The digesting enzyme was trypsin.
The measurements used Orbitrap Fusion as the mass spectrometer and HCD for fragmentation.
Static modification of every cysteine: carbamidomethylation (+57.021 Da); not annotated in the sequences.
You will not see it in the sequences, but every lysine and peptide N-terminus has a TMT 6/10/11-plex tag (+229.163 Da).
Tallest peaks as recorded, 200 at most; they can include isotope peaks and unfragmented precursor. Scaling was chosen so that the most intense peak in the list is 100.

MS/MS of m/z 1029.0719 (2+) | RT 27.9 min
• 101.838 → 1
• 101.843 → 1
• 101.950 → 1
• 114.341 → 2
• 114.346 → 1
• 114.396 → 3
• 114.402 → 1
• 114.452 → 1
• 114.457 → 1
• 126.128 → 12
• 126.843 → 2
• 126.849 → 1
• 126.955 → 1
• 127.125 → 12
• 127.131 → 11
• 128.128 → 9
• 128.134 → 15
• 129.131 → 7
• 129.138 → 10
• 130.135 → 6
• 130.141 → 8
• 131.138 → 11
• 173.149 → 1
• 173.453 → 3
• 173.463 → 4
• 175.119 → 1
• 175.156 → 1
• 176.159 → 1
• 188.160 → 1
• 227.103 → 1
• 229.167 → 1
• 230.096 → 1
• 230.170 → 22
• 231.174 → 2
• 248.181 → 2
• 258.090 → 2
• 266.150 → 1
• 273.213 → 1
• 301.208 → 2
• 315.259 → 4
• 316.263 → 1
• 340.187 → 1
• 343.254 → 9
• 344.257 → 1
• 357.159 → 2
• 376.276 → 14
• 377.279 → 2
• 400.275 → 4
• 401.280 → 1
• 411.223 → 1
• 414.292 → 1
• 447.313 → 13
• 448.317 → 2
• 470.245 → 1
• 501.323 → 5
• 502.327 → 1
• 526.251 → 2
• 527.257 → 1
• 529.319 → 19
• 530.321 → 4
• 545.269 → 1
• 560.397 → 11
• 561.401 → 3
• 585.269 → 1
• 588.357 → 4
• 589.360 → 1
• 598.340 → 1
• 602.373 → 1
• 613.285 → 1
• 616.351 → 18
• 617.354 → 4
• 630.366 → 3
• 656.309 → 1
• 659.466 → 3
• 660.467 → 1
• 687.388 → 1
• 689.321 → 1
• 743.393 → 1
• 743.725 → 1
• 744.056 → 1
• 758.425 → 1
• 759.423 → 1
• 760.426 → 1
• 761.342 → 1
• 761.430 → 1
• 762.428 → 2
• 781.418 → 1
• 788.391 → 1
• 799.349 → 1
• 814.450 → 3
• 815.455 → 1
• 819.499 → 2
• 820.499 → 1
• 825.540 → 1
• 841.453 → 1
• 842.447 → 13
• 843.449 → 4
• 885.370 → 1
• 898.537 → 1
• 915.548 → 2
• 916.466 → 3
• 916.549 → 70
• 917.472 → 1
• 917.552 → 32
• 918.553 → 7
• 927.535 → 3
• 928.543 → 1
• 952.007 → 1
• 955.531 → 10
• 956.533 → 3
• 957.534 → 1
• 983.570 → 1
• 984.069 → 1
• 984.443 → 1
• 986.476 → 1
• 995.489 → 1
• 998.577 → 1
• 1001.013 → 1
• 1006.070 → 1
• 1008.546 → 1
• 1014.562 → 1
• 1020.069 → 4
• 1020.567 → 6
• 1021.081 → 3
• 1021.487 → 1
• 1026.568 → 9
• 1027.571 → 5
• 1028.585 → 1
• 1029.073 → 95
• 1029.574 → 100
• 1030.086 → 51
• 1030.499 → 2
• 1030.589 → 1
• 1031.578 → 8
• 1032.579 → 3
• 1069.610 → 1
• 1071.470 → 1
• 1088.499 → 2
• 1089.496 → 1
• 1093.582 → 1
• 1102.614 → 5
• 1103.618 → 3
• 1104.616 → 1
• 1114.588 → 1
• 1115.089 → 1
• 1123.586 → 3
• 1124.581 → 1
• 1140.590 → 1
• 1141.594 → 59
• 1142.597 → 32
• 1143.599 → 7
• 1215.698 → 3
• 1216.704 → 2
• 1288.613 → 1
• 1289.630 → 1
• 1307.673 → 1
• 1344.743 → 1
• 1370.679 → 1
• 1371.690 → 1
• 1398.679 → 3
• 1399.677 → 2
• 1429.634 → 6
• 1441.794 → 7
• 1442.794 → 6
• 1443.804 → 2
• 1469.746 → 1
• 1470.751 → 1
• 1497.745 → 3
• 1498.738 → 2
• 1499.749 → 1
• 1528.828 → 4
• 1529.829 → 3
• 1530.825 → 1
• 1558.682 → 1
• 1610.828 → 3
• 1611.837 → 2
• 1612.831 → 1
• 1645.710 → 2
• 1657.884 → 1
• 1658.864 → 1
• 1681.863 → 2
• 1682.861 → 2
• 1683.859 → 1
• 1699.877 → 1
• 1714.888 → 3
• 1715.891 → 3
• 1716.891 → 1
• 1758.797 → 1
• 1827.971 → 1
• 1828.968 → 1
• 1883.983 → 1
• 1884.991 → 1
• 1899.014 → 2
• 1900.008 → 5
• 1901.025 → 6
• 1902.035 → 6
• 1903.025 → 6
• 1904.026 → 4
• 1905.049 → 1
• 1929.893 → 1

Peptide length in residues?
Residue count: 15.

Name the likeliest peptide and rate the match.
1) LGESPELADPCVLAK | 0.99

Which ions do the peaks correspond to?
376.276 (y1 +K), 447.313 (y2 +A), 560.397 (y3 +L), 659.466 (y4 +V), 819.499 (y5 +C), 916.549 (y6 +P), 1031.578 (y7 +D), 1102.614 (y8 +A), 1215.698 (y9 +L), 1344.743 (y10 +E), 1441.794 (y11 +P), 1528.828 (y12 +S), 1714.888 (y14 +GE), 343.254 (b1 +L), 400.275 (b2 +G), 529.319 (b3 +E), 616.351 (b4 +S), 842.447 (b6 +PE), 955.531 (b7 +L), 1026.568 (b8 +A), 1141.594 (b9 +D), 1398.679 (b11 +PC), 1497.745 (b12 +V), 1610.828 (b13 +L), 1681.863 (b14 +A), 598.340 (b4-H2O), 1123.586 (b9-H2O), 315.259 (a1), 501.323 (a3), 588.357 (a4), 814.450 (a6), 927.535 (a7), 998.577 (a8), 1370.679 (a11), 1469.746 (a12), 1020.069 (precursor-H2O²⁺), 1020.567 (precursor-NH3²⁺), 1029.073 (precursor²⁺), 227.103 (internal PE), 230.096 (internal PC-CO), 258.090 (internal PC), 340.187 (internal PEL), 357.159 (internal PCV), 411.223 (internal PELA), 470.245 (internal PCVL), 526.251 (internal PELAD), 230.170 (whole tag), 126.128 (reporter), 127.125 (reporter), 127.131 (reporter), 128.128 (reporter), 128.134 (reporter), 129.131 (reporter), 129.138 (reporter), 130.135 (reporter), 130.141 (reporter), 131.138 (reporter), 231.174 (whole tag isotope), 316.263 (a1 isotope), 344.257 (b1 isotope), 377.279 (y1 isotope), 401.280 (b2 isotope), 448.317 (y2 isotope), 502.327 (a3 isotope), 527.257 (internal PELAD isotope), 530.321 (b3 isotope), 561.401 (y3 isotope), 589.360 (a4 isotope), 617.354 (b4 isotope), 660.467 (y4 isotope), 815.455 (a6 isotope), 820.499 (y5 isotope), 843.449 (b6 isotope), 917.552 (y6 isotope), 918.553 (y6 2nd isotope), 928.543 (a7 isotope), 956.533 (b7 isotope), 957.534 (b7 2nd isotope), 1027.571 (b8 isotope), 1029.574 (precursor²⁺ isotope), 1032.579 (y7 isotope), 1103.618 (y8 isotope), 1104.616 (y8 2nd isotope), 1124.581 (b9-H2O isotope), 1142.597 (b9 isotope), 1143.599 (b9 2nd isotope), 1216.704 (y9 isotope), 1371.690 (a11 isotope), 1399.677 (b11 isotope), 1442.794 (y11 isotope), 1443.804 (y11 2nd isotope), 1470.751 (a12 isotope), 1498.738 (b12 isotope), 1499.749 (b12 2nd isotope), 1529.829 (y12 isotope), 1530.825 (y12 2nd isotope), 1611.837 (b13 isotope), 1612.831 (b13 2nd isotope), 1682.861 (b14 isotope), 1683.859 (b14 2nd isotope), 1715.891 (y14 isotope), 1716.891 (y14 2nd isotope)
Apparently also in the isolation window: AISEPNFSVAYANMCR [z=2] - 175.119 (y1), 414.292 (b2), 630.366 (b4), 885.370 (y7), 984.443 (y8), 1071.470 (y9), 1429.634 (y12), 1558.682 (y13), 1645.710 (y14), 1758.797 (y15)